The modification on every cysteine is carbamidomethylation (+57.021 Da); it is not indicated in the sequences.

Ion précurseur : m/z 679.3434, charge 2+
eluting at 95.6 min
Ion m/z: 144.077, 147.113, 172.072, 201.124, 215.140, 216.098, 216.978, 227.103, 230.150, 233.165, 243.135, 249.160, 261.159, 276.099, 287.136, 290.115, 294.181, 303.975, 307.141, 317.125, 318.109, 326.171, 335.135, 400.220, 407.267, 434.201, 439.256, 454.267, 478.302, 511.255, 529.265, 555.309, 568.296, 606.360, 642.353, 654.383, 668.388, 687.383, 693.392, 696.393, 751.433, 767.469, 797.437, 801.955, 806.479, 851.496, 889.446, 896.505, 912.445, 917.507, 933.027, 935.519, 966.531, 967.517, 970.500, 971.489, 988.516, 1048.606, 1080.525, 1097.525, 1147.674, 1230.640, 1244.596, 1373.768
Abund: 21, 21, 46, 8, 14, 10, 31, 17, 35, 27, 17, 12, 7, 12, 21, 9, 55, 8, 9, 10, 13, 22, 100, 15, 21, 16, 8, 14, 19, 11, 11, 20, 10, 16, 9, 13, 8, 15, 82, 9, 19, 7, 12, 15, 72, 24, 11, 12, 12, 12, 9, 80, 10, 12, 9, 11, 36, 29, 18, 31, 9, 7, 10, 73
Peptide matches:
#1 IFGQDFIDQFK	probable
Modifications: none | Elemental formula: C65H92N14O18 | Calculated monoisotopic mass: 1356.6714 Da | Intensity explained: 12% | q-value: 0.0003 | Residues whose order the peaks leave open: G3-Q4, D5-Q9
Peak annotations: 147.11 = y1, 294.18 = y2, 912.45 = y7, 1097.53 = y9, 1244.60 = y10, 261.16 = b2, 233.17 = a2
Likely interfering peptide: NGYVTKPEVIELSQAIFK [z=3] - 172.07 = b2, 335.14 = b3, 407.27 = y3, 434.20 = b4, 478.30 = y4, 606.36 = y5, 693.39 = y6, 806.48 = y7, 889.45 = b8, 935.52 = y8, 988.52 = b9, 1048.61 = y9, 1147.67 = y10, 1230.64 = b11, 1373.77 = y12

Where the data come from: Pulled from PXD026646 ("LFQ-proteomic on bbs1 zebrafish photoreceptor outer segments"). The sample under study is from Danio rerio. The sample: material: photoreceptor outer segments (retina); genotype: bbs1 knockout; time: adult, 5 months; extract: sucrose gradient enriched outer segments. Proteins were subjected to digestion with trypsin. Acquisition: HCD on Q Exactive HF.